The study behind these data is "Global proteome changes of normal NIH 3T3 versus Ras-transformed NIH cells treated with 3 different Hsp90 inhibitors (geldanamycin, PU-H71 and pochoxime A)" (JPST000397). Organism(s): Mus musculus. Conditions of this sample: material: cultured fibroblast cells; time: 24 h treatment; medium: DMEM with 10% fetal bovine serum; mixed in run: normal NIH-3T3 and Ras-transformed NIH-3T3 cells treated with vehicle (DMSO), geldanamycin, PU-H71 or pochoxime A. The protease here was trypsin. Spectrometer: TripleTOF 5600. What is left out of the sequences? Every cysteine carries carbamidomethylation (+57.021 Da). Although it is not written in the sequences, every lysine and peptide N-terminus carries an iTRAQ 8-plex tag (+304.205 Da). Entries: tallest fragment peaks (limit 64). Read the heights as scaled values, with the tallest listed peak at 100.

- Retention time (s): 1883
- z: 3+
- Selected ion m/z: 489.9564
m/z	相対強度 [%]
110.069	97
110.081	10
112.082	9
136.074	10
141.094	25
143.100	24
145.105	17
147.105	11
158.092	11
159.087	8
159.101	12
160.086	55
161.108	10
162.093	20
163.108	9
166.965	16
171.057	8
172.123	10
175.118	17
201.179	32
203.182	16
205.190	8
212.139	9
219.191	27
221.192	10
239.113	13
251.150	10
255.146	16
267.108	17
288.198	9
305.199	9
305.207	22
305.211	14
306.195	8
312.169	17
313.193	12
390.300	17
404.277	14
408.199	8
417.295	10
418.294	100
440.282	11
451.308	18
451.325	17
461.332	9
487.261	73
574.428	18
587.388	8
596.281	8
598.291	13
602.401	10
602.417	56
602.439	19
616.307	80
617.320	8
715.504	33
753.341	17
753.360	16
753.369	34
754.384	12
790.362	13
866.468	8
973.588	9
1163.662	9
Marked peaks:
- imm H, 110.07
- y1-NH3, 158.09
- y1, 175.12
- internal-HE-CO, 239.11
- internal-LH, 251.15
- y2-NH3, 255.15
- internal-HE, 267.11
- whole tag, 305.21
- y3-NH3, 312.17
- a1, 390.30
- b1, 418.29
- a2, 461.33
- y5, 487.26
- a3, 574.43
- y6-H2O, 598.29
- b3, 602.42
- y6, 616.31
- b4, 715.50
- y7, 753.36
Putative IDs:
1. LALLHEGTGPR | 99%
Modified residues: only the fixed ones | Formula: C58[13C]7H110N19[15N]O18 | Error: -2.6 ppm | Cleavages seen: 6 of 10 | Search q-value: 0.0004 | Organism: Mus musculus